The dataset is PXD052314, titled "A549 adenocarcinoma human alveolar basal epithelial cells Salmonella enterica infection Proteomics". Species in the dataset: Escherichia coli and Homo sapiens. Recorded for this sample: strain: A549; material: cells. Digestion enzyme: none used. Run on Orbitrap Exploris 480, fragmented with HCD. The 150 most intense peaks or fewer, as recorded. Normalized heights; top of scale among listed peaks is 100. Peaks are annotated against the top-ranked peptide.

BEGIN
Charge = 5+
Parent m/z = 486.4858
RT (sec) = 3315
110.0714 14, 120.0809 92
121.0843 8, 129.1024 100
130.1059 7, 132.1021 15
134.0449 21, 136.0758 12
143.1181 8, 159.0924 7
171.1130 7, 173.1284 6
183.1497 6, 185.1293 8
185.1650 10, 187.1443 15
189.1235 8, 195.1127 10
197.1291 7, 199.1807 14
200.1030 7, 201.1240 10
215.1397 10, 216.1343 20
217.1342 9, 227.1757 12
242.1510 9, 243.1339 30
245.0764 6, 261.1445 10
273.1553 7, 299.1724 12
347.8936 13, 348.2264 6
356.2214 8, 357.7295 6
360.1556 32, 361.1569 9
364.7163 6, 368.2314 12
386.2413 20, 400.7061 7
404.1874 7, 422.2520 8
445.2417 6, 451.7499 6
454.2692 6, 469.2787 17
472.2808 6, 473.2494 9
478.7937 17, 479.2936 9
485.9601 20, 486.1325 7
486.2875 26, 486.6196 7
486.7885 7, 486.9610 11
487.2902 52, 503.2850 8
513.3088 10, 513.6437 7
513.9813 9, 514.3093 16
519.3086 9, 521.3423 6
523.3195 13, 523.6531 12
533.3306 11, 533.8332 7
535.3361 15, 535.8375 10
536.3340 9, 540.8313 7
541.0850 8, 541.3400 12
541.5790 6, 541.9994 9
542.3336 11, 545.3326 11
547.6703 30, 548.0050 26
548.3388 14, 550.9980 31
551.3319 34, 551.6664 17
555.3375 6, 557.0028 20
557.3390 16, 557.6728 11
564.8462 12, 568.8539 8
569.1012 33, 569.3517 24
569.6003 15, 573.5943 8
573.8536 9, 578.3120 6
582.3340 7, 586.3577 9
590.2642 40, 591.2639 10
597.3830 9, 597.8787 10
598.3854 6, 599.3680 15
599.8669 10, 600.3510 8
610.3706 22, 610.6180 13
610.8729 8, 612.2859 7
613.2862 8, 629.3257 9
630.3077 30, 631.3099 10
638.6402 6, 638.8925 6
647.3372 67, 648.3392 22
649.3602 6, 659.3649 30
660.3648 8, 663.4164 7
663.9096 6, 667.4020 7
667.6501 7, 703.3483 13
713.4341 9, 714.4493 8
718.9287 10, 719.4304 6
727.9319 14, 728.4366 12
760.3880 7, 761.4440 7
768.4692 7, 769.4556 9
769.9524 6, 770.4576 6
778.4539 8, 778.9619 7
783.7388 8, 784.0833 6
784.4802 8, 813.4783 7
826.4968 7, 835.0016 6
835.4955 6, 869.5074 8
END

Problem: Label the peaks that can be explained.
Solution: 134.0449 y1+ +D | 503.2850 y4+ +KLQ | 647.3372 y6+ +GS | 216.1343 b2+ +SK | 586.3577 b5+ +KEL | 714.4493 b6+ +K | 357.7295 b6++ | 422.2520 b7++ +E | 478.7937 b8++ +L | 535.3361 b9++ +I | 599.3680 b10++ +Q | 663.4164 b11++ +K | 727.9319 b12++ +E | 784.4802 b13++ +L | 523.3195 b13+++ | 835.0016 b14++ +T | 557.0028 b14+++ | 245.0764 y2-NH3+ | 629.3257 y6-H2O+ | 630.3077 y6-NH3+ | 718.9287 b12-H2O++ | 826.4968 b14-NH3++ | 273.1553 int(GSK) | 356.2214 int(ELI) | 368.2314 int(KKE-H2O) | 386.2413 int(KKE) | 472.2808 int(KELT) | 479.2936 b8++ isotope | 523.6531 b13+++ isotope | 535.8375 b9++ isotope | 536.3340 b9++ 2nd isotope | 557.3390 b14+++ isotope | 557.6728 b14+++ 2nd isotope | 599.8669 b10++ isotope | 631.3099 y6-NH3+ isotope | 648.3392 y6+ isotope | 719.4304 b12-H2O++ isotope | 728.4366 b12++ isotope

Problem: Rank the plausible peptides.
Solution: SKKELKELIQKELTIGSKLQD
Confidence in the match: 99%

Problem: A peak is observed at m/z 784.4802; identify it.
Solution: The m/z 784.4802 peak is b13++, meaning the first 13 residues (SKKELKELIQKEL), charge 2+.